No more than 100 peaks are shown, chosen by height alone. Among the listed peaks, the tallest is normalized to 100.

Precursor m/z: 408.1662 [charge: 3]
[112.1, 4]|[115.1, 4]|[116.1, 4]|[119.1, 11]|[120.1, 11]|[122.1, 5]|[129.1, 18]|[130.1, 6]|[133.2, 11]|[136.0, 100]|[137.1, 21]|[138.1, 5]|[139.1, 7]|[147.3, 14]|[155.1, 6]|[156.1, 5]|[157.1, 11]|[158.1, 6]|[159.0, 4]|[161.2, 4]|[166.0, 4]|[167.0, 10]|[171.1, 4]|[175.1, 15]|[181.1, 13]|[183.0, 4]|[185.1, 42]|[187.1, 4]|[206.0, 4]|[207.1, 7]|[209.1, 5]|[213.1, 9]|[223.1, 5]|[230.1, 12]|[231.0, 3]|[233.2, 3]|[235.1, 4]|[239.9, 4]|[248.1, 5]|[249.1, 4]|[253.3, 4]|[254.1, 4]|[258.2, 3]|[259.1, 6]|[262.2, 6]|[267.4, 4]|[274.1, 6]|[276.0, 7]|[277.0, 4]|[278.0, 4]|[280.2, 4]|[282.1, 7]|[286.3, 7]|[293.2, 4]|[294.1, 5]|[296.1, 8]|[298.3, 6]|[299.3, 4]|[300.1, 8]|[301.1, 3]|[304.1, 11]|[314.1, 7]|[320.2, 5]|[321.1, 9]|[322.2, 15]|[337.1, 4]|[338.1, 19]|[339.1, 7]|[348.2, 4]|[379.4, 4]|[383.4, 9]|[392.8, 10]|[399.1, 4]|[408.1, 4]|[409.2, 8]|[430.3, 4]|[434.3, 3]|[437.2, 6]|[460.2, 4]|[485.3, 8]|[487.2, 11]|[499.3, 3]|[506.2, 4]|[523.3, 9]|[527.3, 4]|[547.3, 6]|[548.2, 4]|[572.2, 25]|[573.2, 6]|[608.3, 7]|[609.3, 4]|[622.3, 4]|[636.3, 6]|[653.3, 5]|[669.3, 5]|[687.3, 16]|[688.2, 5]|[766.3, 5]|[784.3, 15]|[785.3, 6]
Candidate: YC[Carbamidomethyl]DPDSYHR[Label:13C(6)15N(4)] [0.95]
Chemical formula: C45[13C]6H69N11[15N]4O18S
Theoretical neutral mass: 1221.4748 Da
Precursor mass error: +1.6 ppm
Explained intensity: 35%
Protein: Splicing factor U2AF 65 kDa subunit (U2AF2, P26368)
Protein positions: 463-471
Measured neutral mass: 1221.477 Da
Residues whose order the peaks leave open: Y1-D3
Peak annotations:
y1 185.1
y2 322.2
y3 485.3
y4 572.2
y5 687.3
y5+++ 230.1
y6 784.3
y6++ 392.8
y1-H2O 167.0
y2-H2O 304.1
a2 296.1
imm. Y 136.0
y4 13C 573.2
y5 13C 688.2
y6 13C 785.3

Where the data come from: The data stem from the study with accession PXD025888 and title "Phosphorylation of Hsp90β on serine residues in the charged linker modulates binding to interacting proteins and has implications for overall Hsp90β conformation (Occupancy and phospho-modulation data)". In terms of species, the sample is from Homo sapiens. The spectra were recorded on Orbitrap Fusion. Fragment tolerance: 0.5 m/z.